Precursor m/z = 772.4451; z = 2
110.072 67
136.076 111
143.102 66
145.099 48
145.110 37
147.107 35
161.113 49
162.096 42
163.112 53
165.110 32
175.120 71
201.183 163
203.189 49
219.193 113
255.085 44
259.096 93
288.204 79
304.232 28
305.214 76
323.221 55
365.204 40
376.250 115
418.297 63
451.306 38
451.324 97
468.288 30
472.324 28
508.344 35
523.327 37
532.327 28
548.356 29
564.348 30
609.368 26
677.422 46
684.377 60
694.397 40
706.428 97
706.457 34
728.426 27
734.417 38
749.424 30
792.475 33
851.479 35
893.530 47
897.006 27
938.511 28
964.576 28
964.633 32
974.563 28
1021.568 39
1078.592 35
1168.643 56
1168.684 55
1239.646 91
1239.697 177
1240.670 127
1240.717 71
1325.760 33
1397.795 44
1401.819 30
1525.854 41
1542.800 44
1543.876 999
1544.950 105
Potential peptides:
1. [iTRAQ8plex]-AFQTVIYLER	good, 90%
Modifications: an iTRAQ 8-plex tag on the N-terminus | Elemental formula: C65[13C]7H114N17[15N]O19 | Theoretical neutral mass: 1542.8713 Da | Share of listed intensity explained: 38% | Bonds covered: 7 of 9 | Measured neutral mass: 1542.876 Da | Stretches of unproven order: Q3-T4, Y7-L8
Explained peaks: 1543.876 precursor, 376.250 b1, 136.076 imm(Y), 305.214 tag ion, 175.120 y1, 1240.717 b8, 1168.643 y9, 1021.568 y8, 734.417 b4-H2O, 523.327 b2, 851.479 b5, 792.475 y6, 964.576 b6

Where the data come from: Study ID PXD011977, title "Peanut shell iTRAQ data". Sample from Arachis hypogaea. Sample conditions: run type: fraction series; material: shell; extract: high-pH reversed-phase peptide fraction; itraq channels: mixed treatment conditions. Cleaved with trypsin. The instrument in this experiment was TripleTOF 5600.